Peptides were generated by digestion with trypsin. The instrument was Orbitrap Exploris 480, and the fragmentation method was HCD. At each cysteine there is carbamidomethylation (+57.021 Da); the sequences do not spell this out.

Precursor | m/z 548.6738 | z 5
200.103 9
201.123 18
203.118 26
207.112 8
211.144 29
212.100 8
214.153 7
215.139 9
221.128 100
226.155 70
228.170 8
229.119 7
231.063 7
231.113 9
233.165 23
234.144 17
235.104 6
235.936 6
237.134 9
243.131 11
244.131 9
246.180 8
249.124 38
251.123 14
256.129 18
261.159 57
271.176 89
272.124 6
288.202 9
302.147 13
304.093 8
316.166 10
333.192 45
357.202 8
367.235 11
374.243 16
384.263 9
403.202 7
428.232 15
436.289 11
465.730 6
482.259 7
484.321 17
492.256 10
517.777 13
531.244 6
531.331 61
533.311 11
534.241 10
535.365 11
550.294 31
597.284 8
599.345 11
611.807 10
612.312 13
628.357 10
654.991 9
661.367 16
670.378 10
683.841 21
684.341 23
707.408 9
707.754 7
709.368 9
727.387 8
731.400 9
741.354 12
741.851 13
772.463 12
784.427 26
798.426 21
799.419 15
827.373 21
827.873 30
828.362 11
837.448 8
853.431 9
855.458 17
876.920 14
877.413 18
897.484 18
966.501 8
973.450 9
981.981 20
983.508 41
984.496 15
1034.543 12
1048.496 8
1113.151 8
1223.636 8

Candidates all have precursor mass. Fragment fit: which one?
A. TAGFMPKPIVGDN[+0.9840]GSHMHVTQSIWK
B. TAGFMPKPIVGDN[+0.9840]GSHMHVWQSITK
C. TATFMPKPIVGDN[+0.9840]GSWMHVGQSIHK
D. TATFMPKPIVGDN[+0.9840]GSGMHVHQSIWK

Candidate D: TATFMPKPIVGDN[+0.9840]GSGMHVHQSIWK. Totals of matched b and y ions: 4 for A, 1 for B, 7 for C and 14 for D.

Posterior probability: 95%
Annotated peaks: {"333.192": "y2", "533.311": "y4", "661.367": "y5", "798.426": "y6", "897.484": "y7", "1034.543": "y8", "517.777": "y8^2", "611.807": "y10^2", "683.841": "y12^2", "741.354": "y13^2", "827.373": "y15^2", "876.920": "y16^2", "981.981": "y18^2", "654.991": "y18^3", "316.166": "y2-17", "973.450": "y18-17^2", "256.129": "b3-18", "403.202": "b4-18", "534.241": "b5-18", "612.312": "y10^2+i", "684.341": "y12^2+i", "741.851": "y13^2+i", "827.873": "y15^2+i"}